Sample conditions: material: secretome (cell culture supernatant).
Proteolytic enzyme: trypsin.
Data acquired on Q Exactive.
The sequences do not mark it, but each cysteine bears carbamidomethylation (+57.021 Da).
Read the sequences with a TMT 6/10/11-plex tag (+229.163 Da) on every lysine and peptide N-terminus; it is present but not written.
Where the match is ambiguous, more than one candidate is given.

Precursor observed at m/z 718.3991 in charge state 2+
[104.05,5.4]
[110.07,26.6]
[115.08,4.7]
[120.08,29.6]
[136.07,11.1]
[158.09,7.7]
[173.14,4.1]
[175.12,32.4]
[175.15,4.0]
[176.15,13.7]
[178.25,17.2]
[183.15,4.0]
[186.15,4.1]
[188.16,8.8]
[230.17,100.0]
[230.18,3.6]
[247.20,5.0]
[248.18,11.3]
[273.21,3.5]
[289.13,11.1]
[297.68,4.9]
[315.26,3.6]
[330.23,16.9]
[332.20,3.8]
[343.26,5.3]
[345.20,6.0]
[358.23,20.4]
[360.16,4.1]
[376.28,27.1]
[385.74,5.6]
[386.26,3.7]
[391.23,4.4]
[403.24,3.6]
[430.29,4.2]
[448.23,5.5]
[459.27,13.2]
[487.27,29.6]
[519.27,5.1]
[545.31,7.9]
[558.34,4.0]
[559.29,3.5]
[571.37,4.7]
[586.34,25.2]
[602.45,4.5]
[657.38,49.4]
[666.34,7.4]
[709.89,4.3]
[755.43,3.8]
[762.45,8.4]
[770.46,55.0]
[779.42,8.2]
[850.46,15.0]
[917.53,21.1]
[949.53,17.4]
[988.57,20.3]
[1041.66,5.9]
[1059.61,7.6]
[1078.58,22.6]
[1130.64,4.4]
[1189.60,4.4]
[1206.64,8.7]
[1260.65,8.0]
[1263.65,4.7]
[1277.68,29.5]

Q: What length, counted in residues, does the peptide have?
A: The peptide is 11 residues long.

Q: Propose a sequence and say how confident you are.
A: QEVALFAAAMR
Assignment confidence: very strong, 99%
Lower-ranked matches: none

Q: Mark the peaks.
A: [(175.12, "y1"), (448.23, "y4"), (519.27, "y5"), (666.34, "y6"), (779.42, "y7"), (850.46, "y8"), (949.53, "y9"), (1078.58, "y10"), (358.23, "b1"), (487.27, "b2"), (586.34, "b3"), (657.38, "b4"), (770.46, "b5"), (917.53, "b6"), (988.57, "b7"), (1059.61, "b8"), (1130.64, "b9"), (289.13, "y2-NH3"), (330.23, "a1"), (459.27, "a2"), (558.34, "a3"), (709.89, "p-NH3^2"), (332.20, "internal-ALF"), (403.24, "internal-ALFA"), (120.08, "F immonium"), (230.17, "whole tag")]

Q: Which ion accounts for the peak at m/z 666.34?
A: You are looking at y6 at m/z 666.34, which corresponds to the last 6 residues (FAAAMR), charge 1+.

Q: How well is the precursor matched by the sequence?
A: Using the theoretical m/z of 718.4001, one obtains an error of -1.4 ppm.

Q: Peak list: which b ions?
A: b1, b2, b3, b4, b5, b6, b7, b8 and b9.